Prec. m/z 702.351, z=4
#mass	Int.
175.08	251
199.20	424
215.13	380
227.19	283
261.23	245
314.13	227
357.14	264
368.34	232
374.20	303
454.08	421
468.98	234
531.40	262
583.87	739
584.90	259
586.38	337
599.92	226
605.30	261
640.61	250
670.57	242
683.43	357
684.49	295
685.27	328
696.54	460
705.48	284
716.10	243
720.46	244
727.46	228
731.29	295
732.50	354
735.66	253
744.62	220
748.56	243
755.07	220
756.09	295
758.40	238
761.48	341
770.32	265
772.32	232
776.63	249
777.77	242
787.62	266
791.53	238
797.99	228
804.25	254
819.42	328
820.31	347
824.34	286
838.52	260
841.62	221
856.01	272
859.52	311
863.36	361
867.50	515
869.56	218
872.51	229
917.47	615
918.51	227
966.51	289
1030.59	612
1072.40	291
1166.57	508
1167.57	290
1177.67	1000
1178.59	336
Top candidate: GLDVAEC(cam)DLVVNLELPTDAVHYAHR [probable]
Calculated mass: 2805.3756 Da; Neutral mass: 2805.375 Da
Ion assignments: 583.87 = y10(2+) | 917.47 = y16(2+) or y24(3+) | 1166.57 = y10 | 683.43 = y5 | 761.48 = y13(2+) | 1072.40 = b10 | 1167.57 = y10 13C | 175.08 = y1 | 640.61 = y11(2+) | 869.56 = b16(2+)

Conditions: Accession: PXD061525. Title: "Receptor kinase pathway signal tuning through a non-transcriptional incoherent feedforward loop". Derived from Arabidopsis thaliana. The study asks how CLE45 peptide signalling through the receptor kinase BAM3 regulates its downstream effector MAKR5 in Arabidopsis vascular development. MAKR5-GFP was immunoprecipitated from wild-type or bam3-2 backgrounds after mock or CLE45 treatment in three experiments (roots, seedlings, VISUAL-assay cotyledons). Interactors and MAKR5 phosphorylation were analysed by LC-MS/MS. Recorded for this sample: treatment: CLE45 peptide; material: roots; dose: 20 nM; time: 3 h treatment; extract: anti-GFP immunoprecipitate, gel lane 15-250 kDa. Protein digestion was performed with trypsin. MS used: Orbitrap Fusion. MS2 resolution: low (0.5 m/z tolerance).